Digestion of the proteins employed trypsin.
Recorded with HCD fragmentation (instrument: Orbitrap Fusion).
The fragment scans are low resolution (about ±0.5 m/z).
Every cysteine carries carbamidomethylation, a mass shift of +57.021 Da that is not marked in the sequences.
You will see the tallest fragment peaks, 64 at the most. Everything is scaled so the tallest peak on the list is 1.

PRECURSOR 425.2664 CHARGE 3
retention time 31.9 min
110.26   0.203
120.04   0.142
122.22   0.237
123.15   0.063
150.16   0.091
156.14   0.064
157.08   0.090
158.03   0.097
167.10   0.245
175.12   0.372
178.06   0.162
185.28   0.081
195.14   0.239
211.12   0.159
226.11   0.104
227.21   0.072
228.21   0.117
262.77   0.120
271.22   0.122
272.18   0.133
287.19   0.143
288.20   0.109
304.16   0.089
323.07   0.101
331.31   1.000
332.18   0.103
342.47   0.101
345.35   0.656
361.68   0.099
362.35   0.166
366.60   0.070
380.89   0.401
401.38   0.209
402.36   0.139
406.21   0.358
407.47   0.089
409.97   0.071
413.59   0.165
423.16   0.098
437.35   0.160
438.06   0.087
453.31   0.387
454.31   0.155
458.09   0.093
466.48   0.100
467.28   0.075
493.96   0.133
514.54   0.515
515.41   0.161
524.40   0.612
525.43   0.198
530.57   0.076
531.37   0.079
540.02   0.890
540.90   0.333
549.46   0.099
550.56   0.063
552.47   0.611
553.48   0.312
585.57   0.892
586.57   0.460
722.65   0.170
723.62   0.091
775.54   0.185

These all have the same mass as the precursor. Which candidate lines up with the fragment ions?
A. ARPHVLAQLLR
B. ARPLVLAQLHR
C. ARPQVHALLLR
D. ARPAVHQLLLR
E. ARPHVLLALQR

C. How many b and y ions match? 7 for A, 7 for B, 16 for C, 9 for D and 3 for E.

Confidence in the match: 0.99
What each peak is: 585.57: y5 | 345.35: b6^2 | 552.47: b5 | 514.54: y4 | 586.57: y5 iso1 | 380.89: b7^2 | 453.31: b4 | 175.12: y1 | 401.38: y3 | 110.26: imm(H) | 722.65: y6 | 515.41: y4 iso1 | 437.35: b8^2 | 454.31: b4 iso1 | 493.96: b9^2 | 228.21: b2 | 723.62: y6 iso1